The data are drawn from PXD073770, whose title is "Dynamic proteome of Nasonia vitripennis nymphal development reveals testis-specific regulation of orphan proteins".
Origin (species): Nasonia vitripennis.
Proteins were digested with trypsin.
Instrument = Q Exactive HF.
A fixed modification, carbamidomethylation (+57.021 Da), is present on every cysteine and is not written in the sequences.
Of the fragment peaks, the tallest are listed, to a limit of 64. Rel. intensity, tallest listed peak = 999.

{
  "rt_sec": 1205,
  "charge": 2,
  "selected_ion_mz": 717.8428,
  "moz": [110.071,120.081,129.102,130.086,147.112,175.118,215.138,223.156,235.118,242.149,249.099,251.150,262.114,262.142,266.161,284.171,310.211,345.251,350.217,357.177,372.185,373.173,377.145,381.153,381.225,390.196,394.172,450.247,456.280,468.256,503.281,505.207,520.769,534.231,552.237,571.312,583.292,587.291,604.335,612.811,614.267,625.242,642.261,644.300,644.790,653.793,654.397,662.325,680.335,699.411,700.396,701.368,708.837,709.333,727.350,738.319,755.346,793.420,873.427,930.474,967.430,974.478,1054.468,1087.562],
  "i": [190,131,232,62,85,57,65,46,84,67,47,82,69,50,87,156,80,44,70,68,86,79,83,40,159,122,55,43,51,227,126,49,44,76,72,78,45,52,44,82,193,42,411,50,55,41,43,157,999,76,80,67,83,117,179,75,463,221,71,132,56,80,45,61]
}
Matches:
1) FNDQHIPDSPHK (confidence 0.99)
PTMs: none
Molecular formula: C63H91N19O20
Monoisotopic mass: 1433.6688 Da
Intensity explained: 74%
Observed mass: 1433.671 Da
Residues the ladder does not order: none
Peaks accounted for:
* 110.071 = imm(H)
* 120.081 = imm(F)
* 129.102 = y1-H2O
* 130.086 = y1-NH3
* 147.112 = y1
* 223.156 = int. HI-CO
* 235.118 = int. PH
* 251.150 = int. HI
* 262.114 = b2
* 266.161 = y2-H2O
* 284.171 = y2
* 377.145 = b3
* 381.153 = int. DQH
* 381.225 = y3
* 450.247 = y4-H2O
* 468.256 = y4
* 505.207 = b4
* 520.769 = y9-H2O++
* 534.231 = int. PDSPH
* 583.292 = y5
* 587.291 = y10++
* 614.267 = a5
* 625.242 = b5-NH3
* 642.261 = b5
* 644.300 = y11++
* 644.790 = b11++
* 662.325 = y6-H2O
* 680.335 = y6
* 708.837 = prec-H2O++
* 709.333 = prec-NH3++
* 727.350 = a6
* 738.319 = b6-NH3
* 755.346 = b6
* 793.420 = y7
* 930.474 = y8
* 967.430 = b8
* 1054.468 = b9